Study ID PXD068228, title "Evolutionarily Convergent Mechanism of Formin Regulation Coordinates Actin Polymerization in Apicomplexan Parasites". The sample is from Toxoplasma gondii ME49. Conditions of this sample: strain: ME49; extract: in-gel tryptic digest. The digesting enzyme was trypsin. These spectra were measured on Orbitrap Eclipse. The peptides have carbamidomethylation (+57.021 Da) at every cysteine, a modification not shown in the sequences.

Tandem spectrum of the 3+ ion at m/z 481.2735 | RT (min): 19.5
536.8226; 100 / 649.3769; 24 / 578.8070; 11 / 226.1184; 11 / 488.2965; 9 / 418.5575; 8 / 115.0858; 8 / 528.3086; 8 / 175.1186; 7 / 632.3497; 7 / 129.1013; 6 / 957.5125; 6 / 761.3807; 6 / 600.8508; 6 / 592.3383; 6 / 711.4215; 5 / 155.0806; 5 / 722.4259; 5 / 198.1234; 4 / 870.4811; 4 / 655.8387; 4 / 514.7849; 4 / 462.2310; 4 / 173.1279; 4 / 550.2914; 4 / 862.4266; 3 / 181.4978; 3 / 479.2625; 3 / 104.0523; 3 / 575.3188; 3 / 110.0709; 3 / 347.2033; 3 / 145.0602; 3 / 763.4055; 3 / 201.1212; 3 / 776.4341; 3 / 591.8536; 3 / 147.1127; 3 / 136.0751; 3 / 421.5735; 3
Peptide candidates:
- GSPQPPRPHIVTR (confidence 0.99)
Modified residues: none
Chemical formula: C63H104N22O17
Monoisotopic mass: 1440.7950 Da
Backbone bonds with an ion: 6 of 12
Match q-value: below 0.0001
Protein: Uncharacterized protein (TGME49_297460, S8GJX1)
Species: Toxoplasma gondii
Order not fixed by the main ion series: G1-S2, P6-R7, P8-T12
Ion assignments: 110.0709: imm. H | 145.0602: b2 | 173.1279: VT-CO internal | 175.1186: y1 | 198.1234: PQ-CO internal | 201.1212: VT internal | 226.1184: PQ internal | 488.2965: y8(2+) | 528.3086: y9-NH3(2+) | 536.8226: y9(2+) | 575.3188: b11-NH3(2+) | 592.3383: y10-NH3(2+) | 600.8508: y10(2+) | 649.3769: y11(2+) | 722.4259: y6